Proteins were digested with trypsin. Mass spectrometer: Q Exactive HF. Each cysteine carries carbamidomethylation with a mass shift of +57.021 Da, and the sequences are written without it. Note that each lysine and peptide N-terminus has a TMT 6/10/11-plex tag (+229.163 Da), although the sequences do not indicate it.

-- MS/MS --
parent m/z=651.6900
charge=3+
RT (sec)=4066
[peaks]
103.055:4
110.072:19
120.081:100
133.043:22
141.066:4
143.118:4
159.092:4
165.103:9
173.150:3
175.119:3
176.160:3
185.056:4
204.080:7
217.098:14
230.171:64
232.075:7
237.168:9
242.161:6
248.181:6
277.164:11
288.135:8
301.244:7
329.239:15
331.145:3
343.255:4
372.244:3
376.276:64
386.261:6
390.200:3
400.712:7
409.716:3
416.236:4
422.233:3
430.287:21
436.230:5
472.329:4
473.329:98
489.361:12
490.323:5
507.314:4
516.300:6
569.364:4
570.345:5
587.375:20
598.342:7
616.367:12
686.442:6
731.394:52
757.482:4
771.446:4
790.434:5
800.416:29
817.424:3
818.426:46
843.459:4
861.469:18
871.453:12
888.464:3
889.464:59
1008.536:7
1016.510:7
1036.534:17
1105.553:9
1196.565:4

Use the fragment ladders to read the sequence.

For precursor m/z 651.6900 and charge 3+: neutral mass 1952.048 Da.

y series, read from the C-terminus, starting from water plus a proton (19.018):
y1 376.276: +357.258 = K(+229.16)
y2 473.329: +97.053 = P
y3 587.375: +114.046 = N
y4 686.442: +99.067 = V
y5 757.482: +71.040 = A
Delta mass, final y ion to intact peptide (MH+): 1195.57 = a gap, not read here

The b series goes from the N-terminus, and its starting value is a proton (1.007):
b1 329.239: +328.232 = V with the terminal +229.16
b2 430.287: +101.048 = T
b3 616.367: +186.080 = W
b4 731.394: +115.027 = D
b5 818.426: +87.032 = S
b6 889.464: +71.038 = A
b7 1036.534: +147.070 = F
b8 1196.565: +160.031 = C(+57.02)

Peptide match VTWDSAFCAVNPK; calc. mass 1952.023 Da.

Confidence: fairly confident, 90%
Peak assignments: 120.081 is Imm-F, 133.043 is Imm-C(cam), 159.092 is Imm-W, 204.080 is int. CA-CO, 230.171 is whole tag, 232.075 is int. CA, 237.168 is y2++, 288.135 is int. TW, 301.244 is a1, 329.239 is b1, 331.145 is int. CAV, 376.276 is y1, 430.287 is b2, 473.329 is y2, 569.364 is y3-H2O, 570.345 is y3-NH3, 587.375 is y3, 616.367 is b3, 686.442 is y4, 731.394 is b4, 757.482 is y5, 790.434 is a5, 800.416 is b5-H2O, 818.426 is b5, 861.469 is a6, 871.453 is b6-H2O, 889.464 is b6, 1008.536 is a7, 1036.534 is b7, 1196.565 is b8